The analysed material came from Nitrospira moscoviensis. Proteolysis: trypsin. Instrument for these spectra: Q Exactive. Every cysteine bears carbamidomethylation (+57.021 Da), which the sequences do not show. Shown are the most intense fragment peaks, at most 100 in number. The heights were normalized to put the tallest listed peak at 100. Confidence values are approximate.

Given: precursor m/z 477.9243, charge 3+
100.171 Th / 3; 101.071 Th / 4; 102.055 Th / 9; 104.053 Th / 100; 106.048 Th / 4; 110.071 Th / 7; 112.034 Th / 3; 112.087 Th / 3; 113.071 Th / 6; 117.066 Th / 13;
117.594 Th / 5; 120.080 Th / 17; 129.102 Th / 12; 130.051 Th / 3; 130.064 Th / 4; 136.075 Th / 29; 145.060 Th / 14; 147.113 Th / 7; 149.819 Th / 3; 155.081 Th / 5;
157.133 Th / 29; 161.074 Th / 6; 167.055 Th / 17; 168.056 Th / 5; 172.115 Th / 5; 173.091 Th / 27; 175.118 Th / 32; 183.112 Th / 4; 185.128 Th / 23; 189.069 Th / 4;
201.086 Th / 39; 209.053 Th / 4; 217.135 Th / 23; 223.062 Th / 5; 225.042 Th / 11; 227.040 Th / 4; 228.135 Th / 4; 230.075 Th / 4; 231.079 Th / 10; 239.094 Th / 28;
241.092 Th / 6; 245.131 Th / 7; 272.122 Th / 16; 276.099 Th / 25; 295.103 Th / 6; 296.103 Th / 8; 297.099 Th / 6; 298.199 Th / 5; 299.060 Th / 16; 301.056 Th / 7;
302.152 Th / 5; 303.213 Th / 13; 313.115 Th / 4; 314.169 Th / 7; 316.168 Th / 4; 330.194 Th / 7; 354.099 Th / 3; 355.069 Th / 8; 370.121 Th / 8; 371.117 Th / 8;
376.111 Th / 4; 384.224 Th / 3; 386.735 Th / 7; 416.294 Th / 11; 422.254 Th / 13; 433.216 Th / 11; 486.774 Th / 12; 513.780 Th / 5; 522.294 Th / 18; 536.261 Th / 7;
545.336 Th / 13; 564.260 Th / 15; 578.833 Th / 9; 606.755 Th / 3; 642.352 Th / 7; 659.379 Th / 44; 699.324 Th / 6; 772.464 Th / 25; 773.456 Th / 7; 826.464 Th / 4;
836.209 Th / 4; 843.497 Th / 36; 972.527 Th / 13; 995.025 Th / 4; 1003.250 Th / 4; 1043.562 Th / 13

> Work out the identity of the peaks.
175.118 [y1 +R] | 303.213 [y2 +K] | 416.294 [y3 +I] | 545.336 [y4 +E] | 659.379 [y5 +N] | 330.194 [y5++] | 772.464 [y6 +L] | 386.735 [y6++] | 843.497 [y7 +A] | 422.254 [y7++] | 486.774 [y8++ +E] | 522.294 [y9++ +A] | 578.833 [y10++ +L] | 145.060 [b2 +SG] | 276.099 [b3 +M] | 642.352 [y5-NH3] | 513.780 [y9-NH3++] | 117.066 [a2] | 157.133 [internal LA-CO] | 161.074 [internal GM-CO] | 173.091 [internal AE-CO] | 185.128 [internal LA] | 189.069 [internal GM] | 201.086 [internal AE] | 217.135 [internal ML-CO] | 228.135 [internal LN] | 245.131 [internal ML] | 272.122 [internal AEA] | 302.152 [internal GML] | 314.169 [internal LAE] | 316.168 [internal MLA] | 102.055 [immonium E] | 104.053 [immonium M] | 112.087 [immonium R-NH3]

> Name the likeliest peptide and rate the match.
SGMLAEALNEIKR, probability 99%

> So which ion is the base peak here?
The ion immonium M gives the peak at m/z 104.053; it corresponds to the immonium ion of methionine.

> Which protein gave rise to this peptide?
Uncharacterized protein (NITMOv2_3773, A0A0K2GH35), residues 499 to 511.

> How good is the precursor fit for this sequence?
The error is -2.8 ppm, given a calculated m/z of 477.9257.